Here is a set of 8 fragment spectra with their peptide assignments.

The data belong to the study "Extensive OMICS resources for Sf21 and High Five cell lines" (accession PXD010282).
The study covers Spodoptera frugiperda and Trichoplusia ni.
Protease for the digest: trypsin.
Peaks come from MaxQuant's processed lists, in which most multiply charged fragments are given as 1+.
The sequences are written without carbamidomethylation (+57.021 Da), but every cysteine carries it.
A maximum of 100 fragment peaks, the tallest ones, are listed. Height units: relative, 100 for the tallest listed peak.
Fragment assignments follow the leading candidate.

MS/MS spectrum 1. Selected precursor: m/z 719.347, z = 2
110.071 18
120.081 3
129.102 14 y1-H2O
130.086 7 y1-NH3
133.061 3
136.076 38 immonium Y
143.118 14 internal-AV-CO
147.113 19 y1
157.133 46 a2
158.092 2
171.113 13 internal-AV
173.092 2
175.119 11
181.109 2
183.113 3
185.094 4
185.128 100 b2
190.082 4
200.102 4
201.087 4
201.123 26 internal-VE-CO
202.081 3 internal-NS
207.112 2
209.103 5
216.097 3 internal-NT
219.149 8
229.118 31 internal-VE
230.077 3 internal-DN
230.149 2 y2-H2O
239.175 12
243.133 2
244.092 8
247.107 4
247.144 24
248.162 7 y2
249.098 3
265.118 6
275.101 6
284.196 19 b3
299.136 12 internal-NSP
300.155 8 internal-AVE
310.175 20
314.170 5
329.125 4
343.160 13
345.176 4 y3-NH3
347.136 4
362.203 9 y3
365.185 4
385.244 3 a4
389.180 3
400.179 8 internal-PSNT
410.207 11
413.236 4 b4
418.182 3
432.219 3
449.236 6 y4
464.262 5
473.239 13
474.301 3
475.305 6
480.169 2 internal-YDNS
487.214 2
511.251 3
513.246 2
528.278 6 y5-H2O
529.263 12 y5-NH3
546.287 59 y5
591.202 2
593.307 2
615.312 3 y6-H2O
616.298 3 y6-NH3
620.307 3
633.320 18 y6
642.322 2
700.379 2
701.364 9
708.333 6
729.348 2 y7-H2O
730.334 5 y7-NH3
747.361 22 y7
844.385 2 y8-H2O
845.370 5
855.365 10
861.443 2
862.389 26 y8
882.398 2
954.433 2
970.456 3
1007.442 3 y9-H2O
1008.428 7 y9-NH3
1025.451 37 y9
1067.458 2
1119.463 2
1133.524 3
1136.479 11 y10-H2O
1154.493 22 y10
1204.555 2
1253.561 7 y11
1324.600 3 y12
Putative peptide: LAVEYDNSPSNTK
Confidence in the match: 0.99

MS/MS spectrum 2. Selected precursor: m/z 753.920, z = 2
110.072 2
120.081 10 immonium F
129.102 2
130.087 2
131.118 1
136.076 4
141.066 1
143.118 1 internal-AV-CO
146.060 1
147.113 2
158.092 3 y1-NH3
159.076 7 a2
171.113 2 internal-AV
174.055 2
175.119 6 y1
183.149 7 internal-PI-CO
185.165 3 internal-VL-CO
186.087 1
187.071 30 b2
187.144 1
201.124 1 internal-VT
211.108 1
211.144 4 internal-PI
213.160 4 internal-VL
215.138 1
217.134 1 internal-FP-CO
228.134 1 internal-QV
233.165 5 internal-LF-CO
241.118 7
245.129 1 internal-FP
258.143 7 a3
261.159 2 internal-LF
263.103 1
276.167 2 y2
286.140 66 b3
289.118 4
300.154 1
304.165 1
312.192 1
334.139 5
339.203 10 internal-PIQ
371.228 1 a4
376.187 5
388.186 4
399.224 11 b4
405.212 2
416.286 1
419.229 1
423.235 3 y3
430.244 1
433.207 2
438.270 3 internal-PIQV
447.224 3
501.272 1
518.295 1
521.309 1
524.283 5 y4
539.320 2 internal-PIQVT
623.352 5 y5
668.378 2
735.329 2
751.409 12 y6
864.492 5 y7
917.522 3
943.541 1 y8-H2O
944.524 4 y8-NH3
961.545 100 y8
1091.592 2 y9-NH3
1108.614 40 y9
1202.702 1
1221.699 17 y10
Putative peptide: DAVLFPIQVTFTR
Confidence in the match: 0.99

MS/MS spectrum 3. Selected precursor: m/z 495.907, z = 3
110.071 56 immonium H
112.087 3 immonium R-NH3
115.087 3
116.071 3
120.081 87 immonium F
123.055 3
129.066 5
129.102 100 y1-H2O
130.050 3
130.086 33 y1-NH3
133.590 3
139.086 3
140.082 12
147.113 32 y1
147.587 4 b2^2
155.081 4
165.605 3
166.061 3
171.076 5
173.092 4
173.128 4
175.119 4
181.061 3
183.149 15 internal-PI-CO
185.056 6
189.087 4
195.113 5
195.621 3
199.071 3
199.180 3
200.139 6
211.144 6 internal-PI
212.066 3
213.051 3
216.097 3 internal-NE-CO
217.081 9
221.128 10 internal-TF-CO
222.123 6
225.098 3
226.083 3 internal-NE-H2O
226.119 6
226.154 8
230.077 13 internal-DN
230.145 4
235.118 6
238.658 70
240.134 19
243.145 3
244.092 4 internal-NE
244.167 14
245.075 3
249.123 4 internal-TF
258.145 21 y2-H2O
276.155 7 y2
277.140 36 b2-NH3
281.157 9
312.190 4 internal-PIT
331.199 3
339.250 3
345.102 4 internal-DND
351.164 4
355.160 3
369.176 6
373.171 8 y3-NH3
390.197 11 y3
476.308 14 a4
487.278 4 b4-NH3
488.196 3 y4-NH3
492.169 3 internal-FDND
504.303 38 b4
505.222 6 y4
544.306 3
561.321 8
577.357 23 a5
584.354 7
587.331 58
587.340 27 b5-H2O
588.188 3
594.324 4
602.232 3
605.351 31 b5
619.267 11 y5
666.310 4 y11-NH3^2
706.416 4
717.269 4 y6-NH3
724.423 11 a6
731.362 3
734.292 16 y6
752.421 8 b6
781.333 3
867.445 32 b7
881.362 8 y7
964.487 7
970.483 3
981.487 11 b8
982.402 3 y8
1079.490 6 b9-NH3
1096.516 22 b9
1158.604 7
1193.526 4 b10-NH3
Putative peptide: HRPITFDNDNEK
Confidence in the match: 0.99

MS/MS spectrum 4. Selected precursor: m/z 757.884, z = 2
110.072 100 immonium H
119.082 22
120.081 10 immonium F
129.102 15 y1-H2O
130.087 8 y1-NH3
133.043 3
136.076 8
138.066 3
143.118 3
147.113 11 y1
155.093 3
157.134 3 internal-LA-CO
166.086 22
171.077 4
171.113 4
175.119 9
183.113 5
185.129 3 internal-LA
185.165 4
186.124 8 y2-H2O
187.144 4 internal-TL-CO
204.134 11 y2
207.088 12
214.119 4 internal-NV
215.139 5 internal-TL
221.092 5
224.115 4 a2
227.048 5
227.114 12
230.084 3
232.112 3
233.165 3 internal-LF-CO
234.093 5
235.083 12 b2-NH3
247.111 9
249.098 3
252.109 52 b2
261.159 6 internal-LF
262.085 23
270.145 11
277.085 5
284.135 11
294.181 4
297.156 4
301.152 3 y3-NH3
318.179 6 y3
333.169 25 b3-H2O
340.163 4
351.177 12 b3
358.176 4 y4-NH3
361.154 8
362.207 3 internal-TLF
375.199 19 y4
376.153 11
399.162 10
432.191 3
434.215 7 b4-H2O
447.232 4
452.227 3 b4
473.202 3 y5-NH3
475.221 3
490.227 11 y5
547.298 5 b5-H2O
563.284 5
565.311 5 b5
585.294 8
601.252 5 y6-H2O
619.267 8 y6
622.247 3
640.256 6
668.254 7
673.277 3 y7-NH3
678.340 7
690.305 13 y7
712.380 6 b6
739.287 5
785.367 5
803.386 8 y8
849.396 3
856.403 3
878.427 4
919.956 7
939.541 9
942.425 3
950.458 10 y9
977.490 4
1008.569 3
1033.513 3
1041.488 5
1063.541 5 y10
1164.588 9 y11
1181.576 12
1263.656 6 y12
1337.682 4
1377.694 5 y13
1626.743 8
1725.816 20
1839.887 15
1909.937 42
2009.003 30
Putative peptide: HNVTLFLAEDGNGK
Confidence in the match: 0.99

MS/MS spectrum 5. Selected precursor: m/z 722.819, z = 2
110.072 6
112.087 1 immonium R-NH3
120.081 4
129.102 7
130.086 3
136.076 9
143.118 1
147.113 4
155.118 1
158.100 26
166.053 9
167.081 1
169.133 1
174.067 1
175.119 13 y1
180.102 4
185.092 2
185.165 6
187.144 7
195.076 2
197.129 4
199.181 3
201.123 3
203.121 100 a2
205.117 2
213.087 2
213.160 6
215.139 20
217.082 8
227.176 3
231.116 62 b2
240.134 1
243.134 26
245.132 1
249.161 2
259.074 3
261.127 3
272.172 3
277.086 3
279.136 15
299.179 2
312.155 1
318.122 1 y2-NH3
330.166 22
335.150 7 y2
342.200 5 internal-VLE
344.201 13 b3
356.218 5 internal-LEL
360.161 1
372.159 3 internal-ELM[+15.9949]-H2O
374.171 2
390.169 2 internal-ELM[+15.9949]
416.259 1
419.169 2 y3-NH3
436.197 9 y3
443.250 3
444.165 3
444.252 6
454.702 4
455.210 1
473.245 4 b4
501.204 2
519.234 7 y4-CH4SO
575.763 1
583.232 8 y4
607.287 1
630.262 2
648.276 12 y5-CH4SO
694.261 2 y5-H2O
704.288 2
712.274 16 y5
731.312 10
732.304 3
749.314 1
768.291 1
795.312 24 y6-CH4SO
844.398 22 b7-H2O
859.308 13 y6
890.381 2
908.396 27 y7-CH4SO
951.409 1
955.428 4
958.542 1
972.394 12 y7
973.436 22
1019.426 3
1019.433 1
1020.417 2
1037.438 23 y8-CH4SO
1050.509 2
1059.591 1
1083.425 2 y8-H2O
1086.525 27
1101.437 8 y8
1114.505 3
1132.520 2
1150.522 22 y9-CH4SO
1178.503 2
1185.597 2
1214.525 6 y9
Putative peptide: MVLELM[+15.9949]EM[+15.9949]TCR
Confidence in the match: 0.99

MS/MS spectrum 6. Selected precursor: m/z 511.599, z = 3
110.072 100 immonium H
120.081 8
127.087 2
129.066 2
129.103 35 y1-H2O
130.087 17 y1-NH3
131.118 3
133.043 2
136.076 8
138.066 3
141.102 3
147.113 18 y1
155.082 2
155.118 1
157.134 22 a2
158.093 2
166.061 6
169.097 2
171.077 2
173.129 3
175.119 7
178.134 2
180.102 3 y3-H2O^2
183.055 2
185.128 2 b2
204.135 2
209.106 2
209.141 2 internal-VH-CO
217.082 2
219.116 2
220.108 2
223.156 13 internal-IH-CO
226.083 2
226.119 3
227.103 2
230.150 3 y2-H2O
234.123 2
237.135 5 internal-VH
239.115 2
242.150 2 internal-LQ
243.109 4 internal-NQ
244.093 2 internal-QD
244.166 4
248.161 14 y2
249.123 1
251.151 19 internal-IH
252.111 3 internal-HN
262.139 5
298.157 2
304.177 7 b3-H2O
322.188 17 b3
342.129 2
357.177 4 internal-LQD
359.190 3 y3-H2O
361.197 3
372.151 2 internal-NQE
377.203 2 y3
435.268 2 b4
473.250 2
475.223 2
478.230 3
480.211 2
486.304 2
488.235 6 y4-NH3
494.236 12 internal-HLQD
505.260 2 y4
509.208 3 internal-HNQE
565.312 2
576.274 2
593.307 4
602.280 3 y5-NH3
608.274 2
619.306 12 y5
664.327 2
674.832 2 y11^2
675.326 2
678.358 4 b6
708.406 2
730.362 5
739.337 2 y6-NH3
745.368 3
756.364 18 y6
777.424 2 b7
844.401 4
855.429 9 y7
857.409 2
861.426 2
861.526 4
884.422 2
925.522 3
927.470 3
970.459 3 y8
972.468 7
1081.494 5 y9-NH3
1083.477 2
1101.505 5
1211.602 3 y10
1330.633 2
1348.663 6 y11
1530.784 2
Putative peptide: AIHLQDVHNQETK
Confidence in the match: 0.99

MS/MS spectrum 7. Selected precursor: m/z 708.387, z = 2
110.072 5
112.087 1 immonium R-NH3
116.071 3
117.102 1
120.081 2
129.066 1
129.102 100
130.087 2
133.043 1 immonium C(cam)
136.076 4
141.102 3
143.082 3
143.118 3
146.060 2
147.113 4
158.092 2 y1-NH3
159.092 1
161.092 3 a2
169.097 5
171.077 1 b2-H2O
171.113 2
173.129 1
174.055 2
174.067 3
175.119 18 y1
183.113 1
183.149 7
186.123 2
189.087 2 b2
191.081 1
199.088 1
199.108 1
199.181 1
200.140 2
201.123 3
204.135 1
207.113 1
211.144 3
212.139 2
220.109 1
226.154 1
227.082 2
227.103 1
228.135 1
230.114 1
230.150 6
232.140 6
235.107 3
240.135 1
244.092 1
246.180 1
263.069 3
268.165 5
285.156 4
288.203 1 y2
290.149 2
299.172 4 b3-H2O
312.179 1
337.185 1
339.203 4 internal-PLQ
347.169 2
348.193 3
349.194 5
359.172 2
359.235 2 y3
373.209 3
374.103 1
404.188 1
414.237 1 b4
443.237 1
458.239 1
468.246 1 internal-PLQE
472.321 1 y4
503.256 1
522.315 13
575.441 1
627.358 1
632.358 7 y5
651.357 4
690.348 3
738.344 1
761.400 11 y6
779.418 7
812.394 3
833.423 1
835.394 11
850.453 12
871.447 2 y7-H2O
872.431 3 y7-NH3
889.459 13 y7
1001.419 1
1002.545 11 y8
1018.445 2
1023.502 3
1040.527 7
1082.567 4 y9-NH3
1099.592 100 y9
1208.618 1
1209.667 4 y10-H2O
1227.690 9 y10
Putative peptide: STKPLQECLALR
Confidence in the match: 0.99

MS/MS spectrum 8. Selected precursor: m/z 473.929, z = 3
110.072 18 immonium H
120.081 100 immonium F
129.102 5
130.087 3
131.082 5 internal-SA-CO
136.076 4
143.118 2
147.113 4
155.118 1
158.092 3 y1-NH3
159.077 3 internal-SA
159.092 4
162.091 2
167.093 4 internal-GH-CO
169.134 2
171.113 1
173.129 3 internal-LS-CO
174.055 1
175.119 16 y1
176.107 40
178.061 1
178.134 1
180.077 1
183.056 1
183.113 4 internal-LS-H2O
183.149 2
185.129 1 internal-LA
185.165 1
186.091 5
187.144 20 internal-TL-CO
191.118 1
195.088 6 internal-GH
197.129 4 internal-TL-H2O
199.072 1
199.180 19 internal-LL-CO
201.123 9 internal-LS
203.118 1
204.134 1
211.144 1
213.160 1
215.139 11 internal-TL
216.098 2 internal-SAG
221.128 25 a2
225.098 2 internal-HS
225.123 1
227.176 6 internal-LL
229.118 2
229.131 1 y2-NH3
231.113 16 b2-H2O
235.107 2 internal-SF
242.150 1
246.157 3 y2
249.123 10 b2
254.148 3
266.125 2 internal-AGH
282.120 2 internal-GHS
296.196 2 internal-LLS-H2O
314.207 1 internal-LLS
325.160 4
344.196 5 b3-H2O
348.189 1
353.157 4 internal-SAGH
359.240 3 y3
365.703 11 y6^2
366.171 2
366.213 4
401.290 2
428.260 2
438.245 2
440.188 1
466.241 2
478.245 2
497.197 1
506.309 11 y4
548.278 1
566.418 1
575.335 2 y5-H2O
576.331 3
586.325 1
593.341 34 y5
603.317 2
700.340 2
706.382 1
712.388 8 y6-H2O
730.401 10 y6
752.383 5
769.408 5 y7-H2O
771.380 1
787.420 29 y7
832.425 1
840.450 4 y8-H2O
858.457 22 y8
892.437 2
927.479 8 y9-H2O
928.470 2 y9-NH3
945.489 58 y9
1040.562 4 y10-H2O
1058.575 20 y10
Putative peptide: FTLLSAGHSFLAR
Confidence in the match: 0.99